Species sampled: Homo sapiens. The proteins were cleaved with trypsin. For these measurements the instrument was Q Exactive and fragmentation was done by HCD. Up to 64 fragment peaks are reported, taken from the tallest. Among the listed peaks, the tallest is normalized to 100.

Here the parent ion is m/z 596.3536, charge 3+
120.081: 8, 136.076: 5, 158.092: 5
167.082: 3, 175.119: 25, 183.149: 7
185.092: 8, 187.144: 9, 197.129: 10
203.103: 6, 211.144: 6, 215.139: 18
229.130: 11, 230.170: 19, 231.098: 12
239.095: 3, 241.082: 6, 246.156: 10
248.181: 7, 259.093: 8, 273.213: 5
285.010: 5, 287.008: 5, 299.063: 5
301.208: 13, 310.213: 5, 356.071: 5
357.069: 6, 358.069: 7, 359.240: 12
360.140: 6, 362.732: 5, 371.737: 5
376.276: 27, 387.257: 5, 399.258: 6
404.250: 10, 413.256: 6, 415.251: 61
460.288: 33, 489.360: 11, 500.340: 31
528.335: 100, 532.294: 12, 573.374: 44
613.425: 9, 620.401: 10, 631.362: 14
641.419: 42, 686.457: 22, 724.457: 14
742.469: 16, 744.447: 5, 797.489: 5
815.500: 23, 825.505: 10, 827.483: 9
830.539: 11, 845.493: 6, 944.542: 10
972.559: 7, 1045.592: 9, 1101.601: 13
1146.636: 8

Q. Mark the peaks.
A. 175.12 y1; 246.16 y2; 359.24 y3; 460.29 y4; 573.37 y5; 686.46 y6; 815.50 y7; 944.54 y8; 1045.59 y9; 1146.64 y10; 301.21 b1; 415.25 b2; 528.34 b3; 641.42 b4; 742.47 b5; 972.56 b7; 1101.60 b8; 158.09 y1-NH3; 229.13 y2-NH3; 797.49 y7-H2O; 724.46 b5-H2O; 825.51 b6-H2O; 273.21 a1; 387.26 a2; 500.34 a3; 613.43 a4; 185.09 internal TT-H2O; 187.14 internal LT-CO; 197.13 internal LT-H2O; 203.10 internal TT; 215.14 internal LT; 231.10 internal TE; 241.08 internal EE-H2O; 259.09 internal EE; 360.14 internal TEE; 399.26 internal LTLA; 230.17 cleaved tag

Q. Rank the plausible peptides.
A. [TMT6plex]-ANLLTTEEILTLAR (very strong, 99%)

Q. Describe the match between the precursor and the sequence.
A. theoretical_mz=596.3540; error=-0.7 ppm.

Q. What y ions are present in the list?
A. y1, y2, y3, y4, y5, y6, y7, y8, y9 and y10.

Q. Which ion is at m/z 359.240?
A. Identity of m/z 359.240: y3 - the last 3 residues (LAR), charge 1+.

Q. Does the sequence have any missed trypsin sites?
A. None were missed.